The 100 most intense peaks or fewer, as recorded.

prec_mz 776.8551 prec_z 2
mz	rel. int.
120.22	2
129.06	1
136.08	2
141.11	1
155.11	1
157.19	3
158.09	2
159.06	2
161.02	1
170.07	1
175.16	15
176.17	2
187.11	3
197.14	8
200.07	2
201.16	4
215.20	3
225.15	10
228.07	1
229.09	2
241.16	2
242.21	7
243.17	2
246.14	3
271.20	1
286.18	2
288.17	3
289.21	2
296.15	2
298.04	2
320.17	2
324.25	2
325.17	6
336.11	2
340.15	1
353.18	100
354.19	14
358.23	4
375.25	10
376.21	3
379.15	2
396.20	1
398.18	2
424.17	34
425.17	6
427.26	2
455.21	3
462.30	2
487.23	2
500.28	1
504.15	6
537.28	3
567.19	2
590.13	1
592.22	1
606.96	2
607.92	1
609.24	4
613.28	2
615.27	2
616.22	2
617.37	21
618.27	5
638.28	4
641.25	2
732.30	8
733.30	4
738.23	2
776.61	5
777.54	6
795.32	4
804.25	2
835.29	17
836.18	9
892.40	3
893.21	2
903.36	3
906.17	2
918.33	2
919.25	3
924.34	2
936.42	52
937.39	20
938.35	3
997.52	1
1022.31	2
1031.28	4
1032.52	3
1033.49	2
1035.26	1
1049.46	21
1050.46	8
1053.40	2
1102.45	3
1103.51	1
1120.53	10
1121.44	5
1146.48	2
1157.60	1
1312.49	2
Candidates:
1) [Gln->pyro-Glu]-QLQALT[Phospho]CDLESLR (99%)
PTMs: cyclisation to pyroglutamate on the N-terminus and phosphorylation on T6; Formula: C62H106N17O25PS; Theoretical neutral mass: 1551.7004 Da; Mass error: -3.1 ppm; Explained intensity: 70%
Marked peaks: y1-H2O+ = 157.19; y1+ = 175.16; a2+ = 197.14; b2+ = 225.15; y2+ = 288.17; a3+ = 325.17; b3+ = 353.18; b3+ isotope = 354.19; y3-NH3+ = 358.23; y3+ = 375.25; y3+ isotope = 376.21; b4+ = 424.17; b4+ isotope = 425.17; y4+ = 504.15; b5+ = 537.28; y5+ = 617.37; y5+ isotope = 618.27; y6+ = 732.30; y6+ isotope = 733.30; b7-NH3+ = 804.25; y7+ = 835.29; y7+ isotope = 836.18; b8-NH3+ = 919.25; b8+ = 936.42; b8+ isotope = 937.39; b9+ = 1049.46; b9+ isotope = 1050.46; y10-H3PO4+ = 1102.45; y10-H3PO4+ isotope = 1103.51

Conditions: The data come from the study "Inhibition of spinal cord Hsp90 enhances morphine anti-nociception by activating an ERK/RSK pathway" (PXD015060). The sample was sourced from Mus musculus. Sample details: material: spinal cord lysate; extract: SDS-PAGE gel slice, in-gel trypsin digest. The peptides were measured on Orbitrap Fusion Lumos. MS2 resolution: low (0.5 m/z tolerance).